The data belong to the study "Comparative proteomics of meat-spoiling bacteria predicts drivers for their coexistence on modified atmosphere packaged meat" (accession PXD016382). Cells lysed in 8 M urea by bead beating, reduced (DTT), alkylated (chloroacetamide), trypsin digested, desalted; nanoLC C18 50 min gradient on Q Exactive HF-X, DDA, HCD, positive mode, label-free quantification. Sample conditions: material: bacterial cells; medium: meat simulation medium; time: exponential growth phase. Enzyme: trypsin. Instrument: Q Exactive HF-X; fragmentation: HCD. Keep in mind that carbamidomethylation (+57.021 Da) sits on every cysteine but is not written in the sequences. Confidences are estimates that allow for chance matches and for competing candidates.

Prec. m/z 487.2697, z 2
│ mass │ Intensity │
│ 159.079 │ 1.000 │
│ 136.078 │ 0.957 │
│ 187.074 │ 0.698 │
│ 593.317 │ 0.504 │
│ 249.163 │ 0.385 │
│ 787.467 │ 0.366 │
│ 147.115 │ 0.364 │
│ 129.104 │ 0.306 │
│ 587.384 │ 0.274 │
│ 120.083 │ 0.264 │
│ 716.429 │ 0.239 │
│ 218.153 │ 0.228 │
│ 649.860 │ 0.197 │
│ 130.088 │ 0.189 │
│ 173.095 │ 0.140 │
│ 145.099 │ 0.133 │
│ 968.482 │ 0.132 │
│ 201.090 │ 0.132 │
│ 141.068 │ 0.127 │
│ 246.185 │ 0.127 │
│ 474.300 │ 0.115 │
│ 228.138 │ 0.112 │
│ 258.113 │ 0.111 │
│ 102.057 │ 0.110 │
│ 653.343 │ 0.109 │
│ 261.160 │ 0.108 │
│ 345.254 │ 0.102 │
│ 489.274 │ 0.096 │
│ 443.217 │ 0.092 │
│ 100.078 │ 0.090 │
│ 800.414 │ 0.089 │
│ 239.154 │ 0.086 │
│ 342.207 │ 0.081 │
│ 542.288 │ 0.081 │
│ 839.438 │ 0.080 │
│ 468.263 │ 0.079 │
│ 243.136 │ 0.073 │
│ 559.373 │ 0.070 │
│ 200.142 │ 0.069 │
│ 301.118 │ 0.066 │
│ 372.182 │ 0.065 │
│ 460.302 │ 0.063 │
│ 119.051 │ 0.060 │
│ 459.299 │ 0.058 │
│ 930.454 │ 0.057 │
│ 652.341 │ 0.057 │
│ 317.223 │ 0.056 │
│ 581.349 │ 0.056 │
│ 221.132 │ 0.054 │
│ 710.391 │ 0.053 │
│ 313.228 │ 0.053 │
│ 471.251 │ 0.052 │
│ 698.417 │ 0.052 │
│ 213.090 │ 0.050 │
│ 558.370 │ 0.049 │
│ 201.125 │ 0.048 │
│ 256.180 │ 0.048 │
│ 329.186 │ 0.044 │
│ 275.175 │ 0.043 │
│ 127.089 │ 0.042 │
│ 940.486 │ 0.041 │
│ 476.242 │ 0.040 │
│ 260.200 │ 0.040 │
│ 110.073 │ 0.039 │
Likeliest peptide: DAAEIEVVK
ID confidence: near certain
Modifications: none
Calculated mass: 972.5128 Da
Matched intensity: 44%
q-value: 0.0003
Neutral mass: 972.525 Da
Explained peaks:
147.115	y1
246.185	y2
345.254	y3
474.300	y4
587.384	y5
716.429	y6
787.467	y7
187.074	b2
258.113	b3
129.104	y1-H2O
130.088	y1-NH3
698.417	y6-H2O
159.079	a2
342.207	internal IEV
372.182	internal EIE
443.217	internal AEIE
471.251	internal EIEV
102.057	imm(E)